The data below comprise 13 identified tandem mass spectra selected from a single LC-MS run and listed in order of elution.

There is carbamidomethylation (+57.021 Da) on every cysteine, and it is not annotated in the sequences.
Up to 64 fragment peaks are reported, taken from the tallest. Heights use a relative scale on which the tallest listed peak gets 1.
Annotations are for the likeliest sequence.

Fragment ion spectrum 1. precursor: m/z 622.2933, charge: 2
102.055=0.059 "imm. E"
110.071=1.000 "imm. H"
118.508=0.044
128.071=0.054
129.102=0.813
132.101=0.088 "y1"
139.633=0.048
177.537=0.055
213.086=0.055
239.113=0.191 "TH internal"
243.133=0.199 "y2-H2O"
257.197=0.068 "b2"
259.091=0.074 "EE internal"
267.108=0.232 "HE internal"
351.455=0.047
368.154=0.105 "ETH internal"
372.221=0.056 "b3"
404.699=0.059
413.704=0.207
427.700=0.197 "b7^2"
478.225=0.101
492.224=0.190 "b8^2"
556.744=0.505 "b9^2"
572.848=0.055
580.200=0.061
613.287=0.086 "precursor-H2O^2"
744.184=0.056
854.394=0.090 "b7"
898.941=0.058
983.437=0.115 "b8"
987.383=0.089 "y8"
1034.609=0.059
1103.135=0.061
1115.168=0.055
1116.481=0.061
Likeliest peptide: KKDDETHEEL (99%)
Formula: C51H82N14O22
Theoretical neutral mass: 1242.5728 Da
Cleavages seen: 5 of 9

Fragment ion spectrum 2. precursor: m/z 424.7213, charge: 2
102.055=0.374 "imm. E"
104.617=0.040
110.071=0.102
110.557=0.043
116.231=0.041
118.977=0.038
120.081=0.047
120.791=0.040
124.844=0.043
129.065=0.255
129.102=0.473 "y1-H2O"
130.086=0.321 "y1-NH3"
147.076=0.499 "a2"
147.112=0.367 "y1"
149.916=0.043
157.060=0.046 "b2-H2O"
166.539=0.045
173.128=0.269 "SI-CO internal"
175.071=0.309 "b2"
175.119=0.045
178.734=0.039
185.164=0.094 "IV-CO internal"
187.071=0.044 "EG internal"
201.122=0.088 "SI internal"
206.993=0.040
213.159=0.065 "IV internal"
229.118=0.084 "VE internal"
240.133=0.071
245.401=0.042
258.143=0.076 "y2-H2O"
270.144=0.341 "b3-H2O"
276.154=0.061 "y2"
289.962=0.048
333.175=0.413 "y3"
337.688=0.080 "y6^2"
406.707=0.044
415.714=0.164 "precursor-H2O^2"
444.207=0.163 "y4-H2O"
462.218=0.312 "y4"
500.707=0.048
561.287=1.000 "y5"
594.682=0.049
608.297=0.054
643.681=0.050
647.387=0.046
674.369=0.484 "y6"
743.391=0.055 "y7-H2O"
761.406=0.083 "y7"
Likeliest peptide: SSIVEGEK (99%)
Formula: C35H61N9O15
Theoretical neutral mass: 847.4287 Da
Cleavages seen: 7 of 7
Organism: Brugia malayi

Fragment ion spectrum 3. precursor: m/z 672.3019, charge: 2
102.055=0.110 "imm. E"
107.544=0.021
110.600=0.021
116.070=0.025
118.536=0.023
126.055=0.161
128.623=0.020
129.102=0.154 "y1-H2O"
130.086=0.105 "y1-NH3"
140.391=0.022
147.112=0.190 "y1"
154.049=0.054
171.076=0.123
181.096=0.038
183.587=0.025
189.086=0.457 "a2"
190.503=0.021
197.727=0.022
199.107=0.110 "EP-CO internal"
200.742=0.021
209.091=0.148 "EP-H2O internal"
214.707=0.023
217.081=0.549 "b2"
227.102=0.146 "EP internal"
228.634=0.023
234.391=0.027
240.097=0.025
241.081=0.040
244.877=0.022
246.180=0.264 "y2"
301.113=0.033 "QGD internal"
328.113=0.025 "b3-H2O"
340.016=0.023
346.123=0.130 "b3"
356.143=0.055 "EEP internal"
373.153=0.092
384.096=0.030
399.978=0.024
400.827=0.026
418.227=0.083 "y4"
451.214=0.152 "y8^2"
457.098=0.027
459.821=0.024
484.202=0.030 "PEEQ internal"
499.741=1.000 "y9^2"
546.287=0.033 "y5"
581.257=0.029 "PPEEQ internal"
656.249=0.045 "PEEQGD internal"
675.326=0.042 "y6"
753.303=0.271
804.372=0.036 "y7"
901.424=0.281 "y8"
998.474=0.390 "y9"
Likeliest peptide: SEEPPEEQGDVK (99%)
Formula: C55H86N14O25
Theoretical neutral mass: 1342.5889 Da
Cleavages seen: 9 of 11

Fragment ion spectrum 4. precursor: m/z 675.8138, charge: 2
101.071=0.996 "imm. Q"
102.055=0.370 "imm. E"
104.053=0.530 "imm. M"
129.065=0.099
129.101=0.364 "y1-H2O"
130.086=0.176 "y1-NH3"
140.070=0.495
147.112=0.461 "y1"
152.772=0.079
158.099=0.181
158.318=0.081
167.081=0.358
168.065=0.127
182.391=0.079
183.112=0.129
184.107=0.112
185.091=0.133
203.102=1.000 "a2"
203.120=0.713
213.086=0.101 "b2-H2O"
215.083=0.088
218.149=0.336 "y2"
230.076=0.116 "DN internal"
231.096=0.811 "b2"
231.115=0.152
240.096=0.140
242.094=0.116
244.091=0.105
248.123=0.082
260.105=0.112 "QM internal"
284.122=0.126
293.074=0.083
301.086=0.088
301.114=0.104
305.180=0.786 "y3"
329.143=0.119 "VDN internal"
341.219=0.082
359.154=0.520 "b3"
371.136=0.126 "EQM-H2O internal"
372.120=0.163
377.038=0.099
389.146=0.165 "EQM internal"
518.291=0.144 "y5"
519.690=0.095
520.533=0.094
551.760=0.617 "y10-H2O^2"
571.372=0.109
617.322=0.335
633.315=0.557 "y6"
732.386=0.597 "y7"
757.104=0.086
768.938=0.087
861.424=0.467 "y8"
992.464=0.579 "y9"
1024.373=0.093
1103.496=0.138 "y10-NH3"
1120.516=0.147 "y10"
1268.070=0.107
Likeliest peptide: TEQMEVDNVSAK (99%)
Formula: C54H91N15O23S
Theoretical neutral mass: 1349.6133 Da
Cleavages seen: 9 of 11
Organism: Brugia malayi

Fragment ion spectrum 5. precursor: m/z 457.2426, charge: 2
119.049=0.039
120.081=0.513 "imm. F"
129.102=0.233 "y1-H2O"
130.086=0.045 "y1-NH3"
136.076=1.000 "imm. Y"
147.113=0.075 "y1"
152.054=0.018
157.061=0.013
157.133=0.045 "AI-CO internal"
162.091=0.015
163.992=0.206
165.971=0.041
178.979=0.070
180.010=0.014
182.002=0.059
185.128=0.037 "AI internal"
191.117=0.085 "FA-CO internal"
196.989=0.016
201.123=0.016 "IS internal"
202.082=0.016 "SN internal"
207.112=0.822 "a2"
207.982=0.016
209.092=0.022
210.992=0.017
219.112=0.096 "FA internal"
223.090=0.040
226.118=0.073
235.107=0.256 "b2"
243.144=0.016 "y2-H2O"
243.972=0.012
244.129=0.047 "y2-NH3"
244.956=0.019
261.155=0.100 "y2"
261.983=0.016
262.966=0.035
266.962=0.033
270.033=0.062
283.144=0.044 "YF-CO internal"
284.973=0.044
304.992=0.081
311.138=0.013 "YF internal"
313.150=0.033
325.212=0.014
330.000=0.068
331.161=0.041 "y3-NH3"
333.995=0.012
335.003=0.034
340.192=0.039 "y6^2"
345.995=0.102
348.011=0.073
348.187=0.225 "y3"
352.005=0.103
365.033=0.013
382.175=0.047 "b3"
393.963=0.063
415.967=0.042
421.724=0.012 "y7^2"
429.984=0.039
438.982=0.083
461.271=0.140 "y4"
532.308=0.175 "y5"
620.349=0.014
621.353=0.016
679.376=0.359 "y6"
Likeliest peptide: AYFAISNK (99%)
Formula: C43H64N10O12
Theoretical neutral mass: 912.4705 Da
Cleavages seen: 7 of 7

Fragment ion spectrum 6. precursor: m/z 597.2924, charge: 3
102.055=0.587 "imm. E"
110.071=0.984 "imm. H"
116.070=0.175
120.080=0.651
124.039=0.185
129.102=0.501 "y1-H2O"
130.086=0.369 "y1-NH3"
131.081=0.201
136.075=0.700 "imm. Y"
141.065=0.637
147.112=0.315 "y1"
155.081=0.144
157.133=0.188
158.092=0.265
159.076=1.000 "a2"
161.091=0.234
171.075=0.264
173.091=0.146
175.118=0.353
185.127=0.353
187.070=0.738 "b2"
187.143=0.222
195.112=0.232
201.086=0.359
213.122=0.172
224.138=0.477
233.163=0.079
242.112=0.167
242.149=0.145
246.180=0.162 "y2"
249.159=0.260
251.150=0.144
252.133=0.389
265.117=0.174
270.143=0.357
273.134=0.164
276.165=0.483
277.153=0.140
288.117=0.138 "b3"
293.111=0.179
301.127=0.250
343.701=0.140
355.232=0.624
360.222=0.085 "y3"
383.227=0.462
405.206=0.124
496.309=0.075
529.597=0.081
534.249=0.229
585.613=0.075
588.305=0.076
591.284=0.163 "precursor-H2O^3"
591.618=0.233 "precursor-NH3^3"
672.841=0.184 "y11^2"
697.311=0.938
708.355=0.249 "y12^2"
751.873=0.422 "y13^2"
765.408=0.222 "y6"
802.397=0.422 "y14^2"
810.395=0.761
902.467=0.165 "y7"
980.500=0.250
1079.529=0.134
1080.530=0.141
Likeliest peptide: GETSAEAELHYLENVK (99%)
Formula: C77H120N20O29
Theoretical neutral mass: 1788.8530 Da
Cleavages seen: 9 of 15

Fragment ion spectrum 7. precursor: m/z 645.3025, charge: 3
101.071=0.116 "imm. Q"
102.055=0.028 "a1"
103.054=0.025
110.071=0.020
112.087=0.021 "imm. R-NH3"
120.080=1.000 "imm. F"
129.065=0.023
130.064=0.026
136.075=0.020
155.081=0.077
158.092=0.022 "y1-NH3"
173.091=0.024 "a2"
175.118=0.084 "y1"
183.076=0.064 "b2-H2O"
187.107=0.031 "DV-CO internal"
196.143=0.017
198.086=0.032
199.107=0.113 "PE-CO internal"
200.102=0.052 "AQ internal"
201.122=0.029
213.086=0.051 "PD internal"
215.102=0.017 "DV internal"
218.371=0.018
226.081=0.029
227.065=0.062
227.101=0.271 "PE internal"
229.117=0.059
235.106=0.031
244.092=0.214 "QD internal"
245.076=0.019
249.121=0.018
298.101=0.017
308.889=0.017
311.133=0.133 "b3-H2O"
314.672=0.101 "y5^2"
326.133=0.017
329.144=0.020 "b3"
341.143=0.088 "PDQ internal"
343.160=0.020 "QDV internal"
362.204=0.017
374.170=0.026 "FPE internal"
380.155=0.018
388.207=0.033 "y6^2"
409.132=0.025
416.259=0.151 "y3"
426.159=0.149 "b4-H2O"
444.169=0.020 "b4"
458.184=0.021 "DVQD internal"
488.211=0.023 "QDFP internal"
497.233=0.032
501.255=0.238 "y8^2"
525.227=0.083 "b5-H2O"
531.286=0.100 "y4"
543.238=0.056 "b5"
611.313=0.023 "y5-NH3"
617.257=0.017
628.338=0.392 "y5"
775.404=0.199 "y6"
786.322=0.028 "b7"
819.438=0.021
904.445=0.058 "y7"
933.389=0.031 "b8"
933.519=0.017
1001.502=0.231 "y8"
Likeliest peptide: EAQDVQDFPEFPDQIR (99%)
Formula: C85H124N22O30
Theoretical neutral mass: 1932.8854 Da
Cleavages seen: 11 of 15
Organism: Brugia malayi

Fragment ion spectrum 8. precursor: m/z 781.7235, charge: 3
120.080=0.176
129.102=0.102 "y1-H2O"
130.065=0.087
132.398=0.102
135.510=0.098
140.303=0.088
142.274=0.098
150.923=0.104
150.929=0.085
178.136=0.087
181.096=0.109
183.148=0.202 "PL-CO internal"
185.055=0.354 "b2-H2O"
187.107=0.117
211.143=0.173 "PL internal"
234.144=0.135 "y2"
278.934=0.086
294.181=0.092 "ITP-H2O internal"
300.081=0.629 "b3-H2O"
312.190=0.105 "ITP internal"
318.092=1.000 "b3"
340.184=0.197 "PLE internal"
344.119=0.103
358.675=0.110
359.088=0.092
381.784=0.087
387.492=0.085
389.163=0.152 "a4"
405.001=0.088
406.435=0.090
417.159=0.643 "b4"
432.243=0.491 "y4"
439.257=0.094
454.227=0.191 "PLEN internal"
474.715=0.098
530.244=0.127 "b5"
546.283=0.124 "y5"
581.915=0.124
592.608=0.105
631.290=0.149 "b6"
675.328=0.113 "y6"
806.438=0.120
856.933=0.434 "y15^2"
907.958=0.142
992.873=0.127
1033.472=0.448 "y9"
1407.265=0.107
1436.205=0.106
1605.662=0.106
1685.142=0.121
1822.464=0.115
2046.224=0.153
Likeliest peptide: DSDVITPLENILQETENPTSK (90%)
Formula: C99H163N25O40
Theoretical neutral mass: 2342.1489 Da
Cleavages seen: 9 of 20
Organism: Brugia malayi

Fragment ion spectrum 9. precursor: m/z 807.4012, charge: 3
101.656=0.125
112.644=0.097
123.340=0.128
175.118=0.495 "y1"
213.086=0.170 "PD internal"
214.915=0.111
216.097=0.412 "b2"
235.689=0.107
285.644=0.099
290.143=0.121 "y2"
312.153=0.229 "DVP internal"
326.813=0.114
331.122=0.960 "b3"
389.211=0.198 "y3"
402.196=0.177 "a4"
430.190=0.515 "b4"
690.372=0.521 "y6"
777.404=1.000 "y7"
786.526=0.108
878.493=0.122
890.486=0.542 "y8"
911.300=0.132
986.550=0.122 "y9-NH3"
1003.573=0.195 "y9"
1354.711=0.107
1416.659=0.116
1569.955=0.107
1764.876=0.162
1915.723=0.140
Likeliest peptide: TNDVPDVSTMEDIILSSTLVDR (90%)
Formula: C101H170N26O40S
Theoretical neutral mass: 2419.1788 Da
Cleavages seen: 10 of 21

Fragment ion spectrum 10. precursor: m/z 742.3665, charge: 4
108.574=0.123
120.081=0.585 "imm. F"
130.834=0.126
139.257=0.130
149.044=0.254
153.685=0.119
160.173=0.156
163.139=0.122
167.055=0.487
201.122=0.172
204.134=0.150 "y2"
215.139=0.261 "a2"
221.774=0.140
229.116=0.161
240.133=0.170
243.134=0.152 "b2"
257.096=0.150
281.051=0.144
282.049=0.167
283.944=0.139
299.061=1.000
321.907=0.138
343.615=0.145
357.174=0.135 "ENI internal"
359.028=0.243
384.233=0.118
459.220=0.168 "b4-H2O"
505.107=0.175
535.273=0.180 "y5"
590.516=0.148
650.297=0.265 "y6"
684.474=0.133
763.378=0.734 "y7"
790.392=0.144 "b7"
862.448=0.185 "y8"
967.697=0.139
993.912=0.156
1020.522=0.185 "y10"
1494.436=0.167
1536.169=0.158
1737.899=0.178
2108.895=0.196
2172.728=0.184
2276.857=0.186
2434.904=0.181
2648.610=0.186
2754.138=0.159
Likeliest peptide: ELSFLEAIDENIINDTEGTVLDTETGK (90%)
Formula: C127H204N30O51
Theoretical neutral mass: 2965.4292 Da
Cleavages seen: 8 of 26
Organism: Brugia malayi

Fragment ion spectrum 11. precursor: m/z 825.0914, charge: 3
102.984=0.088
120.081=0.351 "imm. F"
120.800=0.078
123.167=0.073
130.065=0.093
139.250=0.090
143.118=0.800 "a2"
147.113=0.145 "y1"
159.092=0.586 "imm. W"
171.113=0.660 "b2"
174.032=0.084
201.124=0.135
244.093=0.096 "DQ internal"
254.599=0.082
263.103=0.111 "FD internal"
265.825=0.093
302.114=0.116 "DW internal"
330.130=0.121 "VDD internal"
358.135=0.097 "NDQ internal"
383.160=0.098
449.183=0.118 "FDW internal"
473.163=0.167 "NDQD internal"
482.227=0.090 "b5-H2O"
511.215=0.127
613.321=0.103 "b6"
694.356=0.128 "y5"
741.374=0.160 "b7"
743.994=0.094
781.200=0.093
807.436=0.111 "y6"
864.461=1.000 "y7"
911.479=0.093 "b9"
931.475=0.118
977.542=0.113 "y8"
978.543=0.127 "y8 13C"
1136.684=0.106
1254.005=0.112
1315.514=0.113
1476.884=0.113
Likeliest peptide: GLVDDIQGLNDQDLLGIFDWVK (90%)
Formula: C112H173N27O36
Theoretical neutral mass: 2472.2537 Da
Cleavages seen: 9 of 21

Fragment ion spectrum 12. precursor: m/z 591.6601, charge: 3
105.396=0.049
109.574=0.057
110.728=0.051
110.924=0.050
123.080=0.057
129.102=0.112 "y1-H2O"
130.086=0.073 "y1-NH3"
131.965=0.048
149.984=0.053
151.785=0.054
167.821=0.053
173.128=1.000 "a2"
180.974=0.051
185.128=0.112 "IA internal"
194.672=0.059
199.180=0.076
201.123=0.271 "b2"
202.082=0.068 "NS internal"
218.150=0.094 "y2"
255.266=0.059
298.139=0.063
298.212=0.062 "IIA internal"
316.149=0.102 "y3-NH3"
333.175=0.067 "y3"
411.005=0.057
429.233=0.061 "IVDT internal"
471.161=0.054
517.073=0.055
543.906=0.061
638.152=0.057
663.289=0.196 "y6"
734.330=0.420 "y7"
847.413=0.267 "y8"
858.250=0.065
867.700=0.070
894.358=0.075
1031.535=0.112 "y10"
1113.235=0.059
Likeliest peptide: SIVDTIIAIIAENSDAK (90%)
Formula: C77H133N19O28
Theoretical neutral mass: 1771.9567 Da
Cleavages seen: 7 of 16

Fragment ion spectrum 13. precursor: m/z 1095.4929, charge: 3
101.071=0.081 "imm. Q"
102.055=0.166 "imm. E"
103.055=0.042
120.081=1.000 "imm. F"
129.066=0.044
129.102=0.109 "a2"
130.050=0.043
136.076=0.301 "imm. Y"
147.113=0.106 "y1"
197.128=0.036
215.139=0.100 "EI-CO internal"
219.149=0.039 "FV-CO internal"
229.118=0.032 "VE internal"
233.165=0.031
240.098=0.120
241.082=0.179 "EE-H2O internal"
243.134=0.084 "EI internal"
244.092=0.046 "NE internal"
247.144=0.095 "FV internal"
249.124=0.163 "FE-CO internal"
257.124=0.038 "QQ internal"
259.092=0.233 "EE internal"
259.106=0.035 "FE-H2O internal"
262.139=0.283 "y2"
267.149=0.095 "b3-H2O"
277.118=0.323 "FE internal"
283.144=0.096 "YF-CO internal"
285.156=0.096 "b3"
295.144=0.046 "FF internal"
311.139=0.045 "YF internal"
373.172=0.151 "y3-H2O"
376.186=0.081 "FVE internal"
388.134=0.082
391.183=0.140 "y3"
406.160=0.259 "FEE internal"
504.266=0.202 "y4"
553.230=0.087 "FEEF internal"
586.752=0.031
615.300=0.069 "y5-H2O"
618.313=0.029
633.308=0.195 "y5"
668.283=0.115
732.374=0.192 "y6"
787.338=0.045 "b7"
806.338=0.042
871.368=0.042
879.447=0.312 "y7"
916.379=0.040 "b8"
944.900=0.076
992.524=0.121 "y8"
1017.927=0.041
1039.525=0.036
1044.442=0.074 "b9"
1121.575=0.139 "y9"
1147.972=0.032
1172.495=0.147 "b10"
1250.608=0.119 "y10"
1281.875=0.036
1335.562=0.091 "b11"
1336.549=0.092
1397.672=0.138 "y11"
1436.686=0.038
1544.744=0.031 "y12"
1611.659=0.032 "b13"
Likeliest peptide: VGQMNEQEQQYFEEFFEEIFVELEDK (99%)
Formula: C148H210N32O51S
Theoretical neutral mass: 3283.4543 Da
Cleavages seen: 19 of 25

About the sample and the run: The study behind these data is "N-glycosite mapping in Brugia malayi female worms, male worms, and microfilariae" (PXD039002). The sample was taken from Brugia malayi. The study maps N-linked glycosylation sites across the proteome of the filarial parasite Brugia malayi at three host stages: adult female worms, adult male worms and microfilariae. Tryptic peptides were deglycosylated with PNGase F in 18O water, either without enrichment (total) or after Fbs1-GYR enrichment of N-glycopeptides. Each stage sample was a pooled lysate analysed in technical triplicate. Protein cleavage by trypsin. MS2 spectra: HCD, acquired on Q Exactive.